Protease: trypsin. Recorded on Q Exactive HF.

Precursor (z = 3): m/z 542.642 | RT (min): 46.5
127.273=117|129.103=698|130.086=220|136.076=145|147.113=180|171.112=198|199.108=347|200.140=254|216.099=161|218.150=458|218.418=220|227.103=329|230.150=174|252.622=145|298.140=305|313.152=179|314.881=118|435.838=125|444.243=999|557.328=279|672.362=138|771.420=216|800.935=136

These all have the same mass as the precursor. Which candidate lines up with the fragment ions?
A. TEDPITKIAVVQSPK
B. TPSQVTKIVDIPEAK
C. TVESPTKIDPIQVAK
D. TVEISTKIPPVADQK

Result: B, TPSQVTKIVDIPEAK. Match counts for b and y ions: 1 for A, 7 for B, 2 for C and 1 for D.

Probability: 99%
Peak assignments: y(1)-H2O = 129.103, y(1)-NH3 = 130.086, y(1) = 147.113, a(2) = 171.112, b(2) = 199.108, y(2)-H2O = 200.140, internal SQ = 216.099, y(2) = 218.150, internal PE = 227.103, internal TK = 230.150, internal PEA = 298.140, internal PSQ = 313.152, y(4) = 444.243, y(5) = 557.328, y(6) = 672.362, y(7) = 771.420